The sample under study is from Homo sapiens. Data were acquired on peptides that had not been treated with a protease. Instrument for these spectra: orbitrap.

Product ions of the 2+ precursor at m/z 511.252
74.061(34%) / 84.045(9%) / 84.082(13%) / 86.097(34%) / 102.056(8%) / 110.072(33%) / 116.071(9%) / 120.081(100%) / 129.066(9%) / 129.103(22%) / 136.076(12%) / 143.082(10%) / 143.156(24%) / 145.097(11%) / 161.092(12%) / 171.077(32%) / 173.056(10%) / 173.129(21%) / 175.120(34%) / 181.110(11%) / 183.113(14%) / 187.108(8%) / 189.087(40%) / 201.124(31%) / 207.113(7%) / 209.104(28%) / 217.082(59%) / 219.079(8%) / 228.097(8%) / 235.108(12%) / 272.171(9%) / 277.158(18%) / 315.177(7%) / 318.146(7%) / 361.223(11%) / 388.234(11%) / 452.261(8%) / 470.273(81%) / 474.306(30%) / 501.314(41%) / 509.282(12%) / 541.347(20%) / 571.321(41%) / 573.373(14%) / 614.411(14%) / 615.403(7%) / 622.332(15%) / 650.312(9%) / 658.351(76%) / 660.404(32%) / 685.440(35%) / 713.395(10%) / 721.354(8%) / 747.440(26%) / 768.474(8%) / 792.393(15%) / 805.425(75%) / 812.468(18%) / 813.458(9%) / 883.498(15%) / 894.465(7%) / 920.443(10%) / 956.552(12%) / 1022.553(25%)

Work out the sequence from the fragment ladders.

The precursor's neutral mass is 1020.489 Da, given m/z 511.252 and charge 2+.

Series: y; read from: C-terminus; start: water plus a proton (19.018):
y1 175.120: +156.102 = R
y2 272.171: +97.051 = P
y4 470.273: +198.102 = a mass that would fit P + T
y5 571.321: +101.048 = T
y6 658.351: +87.030 = S
y7 805.425: +147.074 = F
y8 920.443: +115.018 = D
MH+ - last y ion: 101.05 = T

Putting the steps together: TDFST{198.102}PR. This is not a full sequence.

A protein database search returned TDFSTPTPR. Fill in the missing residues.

- PT: calculated 198.100, observed 198.102
Whole peptide: calculated 1020.488 Da, measured 1020.489.

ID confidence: 99%
Peak identities:
mz,ion
74.061,a1
120.081,Imm-F
175.120,y1
189.087,a2
207.113,internal FS-CO
217.082,b2
235.108,internal FS
272.171,y2
277.158,y5-H2O++
452.261,y4-H2O
470.273,y4
571.321,y5
658.351,y6
805.425,y7
920.443,y8
Another precursor seems to contribute: HAVGDIPGVR/2 at m/z 510.78, with b2 209.104, y5 541.347, y7 713.395, y8 812.468, y9 883.498